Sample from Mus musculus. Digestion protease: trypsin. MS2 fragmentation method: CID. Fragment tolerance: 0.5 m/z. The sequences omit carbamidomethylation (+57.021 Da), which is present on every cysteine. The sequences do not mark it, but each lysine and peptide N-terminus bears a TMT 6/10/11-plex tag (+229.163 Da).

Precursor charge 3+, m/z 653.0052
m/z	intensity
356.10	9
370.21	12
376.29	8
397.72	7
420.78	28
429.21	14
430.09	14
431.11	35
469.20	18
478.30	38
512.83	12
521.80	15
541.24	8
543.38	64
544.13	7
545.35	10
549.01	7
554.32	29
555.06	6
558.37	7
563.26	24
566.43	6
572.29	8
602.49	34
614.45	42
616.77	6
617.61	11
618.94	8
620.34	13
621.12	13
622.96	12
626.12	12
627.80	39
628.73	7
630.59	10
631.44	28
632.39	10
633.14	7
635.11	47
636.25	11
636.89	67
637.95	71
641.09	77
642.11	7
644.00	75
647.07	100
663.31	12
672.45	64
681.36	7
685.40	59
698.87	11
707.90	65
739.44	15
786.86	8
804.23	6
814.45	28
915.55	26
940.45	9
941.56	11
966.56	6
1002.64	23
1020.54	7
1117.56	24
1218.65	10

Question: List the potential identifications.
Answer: AMIGHTDSTEAAPGTIR
Estimated confidence: 99%

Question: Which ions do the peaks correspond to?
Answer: 370.21 [b(5)²⁺] | 420.78 [b(6)²⁺] | 429.21 [y(4)-NH3] | 478.30 [b(7)²⁺] | 512.83 [b(8)-H2O²⁺] | 521.80 [b(8)²⁺] | 543.38 [y(5)] | 545.35 [b(3)] | 572.29 [b(9)²⁺] | 602.49 [b(4)] | 614.45 [y(6)] | 627.80 [b(10)-H2O²⁺] | 636.89 [b(10)²⁺] | 647.07 [prec-H2O³⁺] | 672.45 [b(11)²⁺] | 685.40 [y(7)] | 707.90 [b(12)²⁺] | 739.44 [b(5)] | 814.45 [y(8)] | 915.55 [y(9)] | 1002.64 [y(10)] | 1117.56 [y(11)] | 1218.65 [y(12)]

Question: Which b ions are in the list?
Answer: b3, b4, b5, b6, b7, b8, b9, b10, b11 and b12.

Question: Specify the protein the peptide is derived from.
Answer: Nucleoside diphosphate kinase, mitochondrial (Nme4, Q9WV84), residues 121 to 137.